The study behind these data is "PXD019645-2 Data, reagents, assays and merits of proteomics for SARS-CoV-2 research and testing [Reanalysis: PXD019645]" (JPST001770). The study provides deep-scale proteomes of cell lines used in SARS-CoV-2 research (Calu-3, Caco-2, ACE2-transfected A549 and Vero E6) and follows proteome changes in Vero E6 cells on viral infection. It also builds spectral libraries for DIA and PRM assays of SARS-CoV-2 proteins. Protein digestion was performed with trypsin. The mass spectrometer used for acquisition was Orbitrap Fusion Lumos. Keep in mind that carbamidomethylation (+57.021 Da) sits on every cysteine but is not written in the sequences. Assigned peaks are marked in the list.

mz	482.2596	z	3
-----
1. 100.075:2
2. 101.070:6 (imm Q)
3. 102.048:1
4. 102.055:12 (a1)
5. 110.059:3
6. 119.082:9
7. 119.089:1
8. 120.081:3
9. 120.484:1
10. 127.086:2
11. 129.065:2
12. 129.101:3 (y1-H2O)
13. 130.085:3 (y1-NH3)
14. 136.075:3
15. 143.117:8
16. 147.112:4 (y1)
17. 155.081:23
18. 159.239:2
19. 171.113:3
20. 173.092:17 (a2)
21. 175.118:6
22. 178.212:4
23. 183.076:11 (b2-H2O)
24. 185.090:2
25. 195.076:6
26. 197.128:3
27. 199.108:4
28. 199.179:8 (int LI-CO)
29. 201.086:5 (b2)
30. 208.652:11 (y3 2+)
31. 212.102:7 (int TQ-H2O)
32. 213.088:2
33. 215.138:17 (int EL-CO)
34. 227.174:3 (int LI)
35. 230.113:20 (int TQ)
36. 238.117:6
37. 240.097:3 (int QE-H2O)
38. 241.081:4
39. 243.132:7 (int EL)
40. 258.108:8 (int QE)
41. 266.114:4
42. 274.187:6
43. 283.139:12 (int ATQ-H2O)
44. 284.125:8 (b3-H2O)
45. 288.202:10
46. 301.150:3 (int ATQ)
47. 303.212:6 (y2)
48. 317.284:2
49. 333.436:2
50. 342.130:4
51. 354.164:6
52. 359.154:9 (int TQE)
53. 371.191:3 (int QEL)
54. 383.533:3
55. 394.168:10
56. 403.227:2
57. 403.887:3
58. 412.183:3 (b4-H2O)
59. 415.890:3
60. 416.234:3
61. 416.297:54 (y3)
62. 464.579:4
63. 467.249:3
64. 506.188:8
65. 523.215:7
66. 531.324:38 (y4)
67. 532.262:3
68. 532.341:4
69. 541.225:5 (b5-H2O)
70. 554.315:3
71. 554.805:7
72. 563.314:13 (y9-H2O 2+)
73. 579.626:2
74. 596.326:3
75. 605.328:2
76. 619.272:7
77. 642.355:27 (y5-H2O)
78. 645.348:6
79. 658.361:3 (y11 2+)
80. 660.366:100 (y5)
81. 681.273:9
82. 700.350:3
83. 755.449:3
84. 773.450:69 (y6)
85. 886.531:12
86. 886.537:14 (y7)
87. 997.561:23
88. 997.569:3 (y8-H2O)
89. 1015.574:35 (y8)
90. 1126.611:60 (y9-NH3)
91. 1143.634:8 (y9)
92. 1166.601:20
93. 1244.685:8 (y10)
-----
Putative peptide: EATQELIEDLRK (almost certain, 99%)
Molecular formula: C61H105N17O23 | Share of listed intensity explained: 68% | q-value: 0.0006